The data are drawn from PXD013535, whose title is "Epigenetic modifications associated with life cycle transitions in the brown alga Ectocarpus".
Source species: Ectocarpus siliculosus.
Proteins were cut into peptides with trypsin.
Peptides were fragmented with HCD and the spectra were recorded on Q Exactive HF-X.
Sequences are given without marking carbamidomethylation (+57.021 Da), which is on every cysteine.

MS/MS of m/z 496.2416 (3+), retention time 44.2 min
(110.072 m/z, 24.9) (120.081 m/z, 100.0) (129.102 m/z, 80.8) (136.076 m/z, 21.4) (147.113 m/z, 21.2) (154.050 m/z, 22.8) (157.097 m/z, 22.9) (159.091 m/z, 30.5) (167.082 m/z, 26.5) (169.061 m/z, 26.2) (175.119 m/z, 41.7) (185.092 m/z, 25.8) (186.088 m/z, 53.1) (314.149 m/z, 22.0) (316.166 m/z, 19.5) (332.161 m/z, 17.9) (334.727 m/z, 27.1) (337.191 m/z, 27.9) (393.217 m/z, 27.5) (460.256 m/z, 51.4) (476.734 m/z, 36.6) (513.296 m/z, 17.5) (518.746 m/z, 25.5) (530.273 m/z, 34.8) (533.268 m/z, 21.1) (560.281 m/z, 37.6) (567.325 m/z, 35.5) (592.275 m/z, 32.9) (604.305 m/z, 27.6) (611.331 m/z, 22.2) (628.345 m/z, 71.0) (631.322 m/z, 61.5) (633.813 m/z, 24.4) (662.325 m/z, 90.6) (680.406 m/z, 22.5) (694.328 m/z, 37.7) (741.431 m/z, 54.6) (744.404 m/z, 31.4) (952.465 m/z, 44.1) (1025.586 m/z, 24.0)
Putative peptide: VGFFM(+15.99)TDNRVER 99%
Formula: C64H99N19O20S
Bonds covered: 5 of 11
Taxon: Ectocarpus siliculosus
Measured neutral mass: 1485.703 Da
Order not shown by the fragments: M5-D7, N8-E11
Ion assignments: 175.119 is y1; 337.191 is y5++; 518.746 is y8++; 694.328 is y11++; 157.097 is b2; 662.325 is y11-CH4SO++; 129.102 is a2; 120.081 is imm. F
Probable co-eluting peptide: KPSFPALLTHM(+15.99)VK (3+, m/z 495.61): 147.113 is y1; 393.217 is y3; 460.256 is b4; 530.273 is y4; 628.345 is b6; 631.322 is y5; 741.431 is b7; 744.404 is y6; 1025.586 is y9